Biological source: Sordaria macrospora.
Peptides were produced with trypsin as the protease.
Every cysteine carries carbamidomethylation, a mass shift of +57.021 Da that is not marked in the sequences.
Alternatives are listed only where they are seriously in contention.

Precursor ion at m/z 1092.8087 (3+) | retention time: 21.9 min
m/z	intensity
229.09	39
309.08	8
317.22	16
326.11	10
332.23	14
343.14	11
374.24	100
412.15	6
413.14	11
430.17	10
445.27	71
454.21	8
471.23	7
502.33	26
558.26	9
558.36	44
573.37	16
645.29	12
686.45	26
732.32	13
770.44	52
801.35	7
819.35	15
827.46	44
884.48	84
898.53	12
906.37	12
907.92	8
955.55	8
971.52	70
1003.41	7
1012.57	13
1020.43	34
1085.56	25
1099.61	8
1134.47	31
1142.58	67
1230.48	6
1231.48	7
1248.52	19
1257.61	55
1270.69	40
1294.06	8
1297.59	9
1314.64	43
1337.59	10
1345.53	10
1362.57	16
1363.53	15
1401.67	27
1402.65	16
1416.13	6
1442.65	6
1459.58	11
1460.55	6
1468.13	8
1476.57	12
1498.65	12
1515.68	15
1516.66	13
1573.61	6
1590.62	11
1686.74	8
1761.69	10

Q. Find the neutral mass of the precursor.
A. First m/z − 1.00728, then × 3: 3275.404 Da.

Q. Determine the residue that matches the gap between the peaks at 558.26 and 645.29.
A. The gap amounts to 87.03; the matching residue is serine (S) at residue mass 87.03.

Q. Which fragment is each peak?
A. y3 at 317.22, int NNN at 343.14, y4 at 374.24, int NNNS at 430.17, y5 at 445.27, b4-NH3 at 454.21, b4 at 471.23, b5 at 558.26, y6 at 558.36, b6 at 645.29, b7 at 732.32, y8 at 770.44, b8-H2O at 801.35, b8 at 819.35, y9 at 827.46, y10 at 884.48, y11 at 971.52, b10-NH3 at 1003.41, b10 at 1020.43, y12 at 1085.56, b11 at 1134.47, y13 at 1142.58, b12-NH3 at 1231.48, b12 at 1248.52, y14 at 1257.61, y15-NH3 at 1297.59, y15 at 1314.64, b13-NH3 at 1345.53, b13 at 1362.57, y16 at 1401.67, b14-NH3 at 1459.58, y17 at 1515.68, b15-NH3 at 1573.61, b15 at 1590.62, y19 at 1686.74, b17 at 1761.69

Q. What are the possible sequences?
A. KNNNSSSSSNNNNNNGNNSGN[Deamidated]GNSGGPDLAGLGK - almost certain, 98%

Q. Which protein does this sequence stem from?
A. Uncharacterized protein (SMACR_00823, A0A8S9A2A6), residues 353 to 386.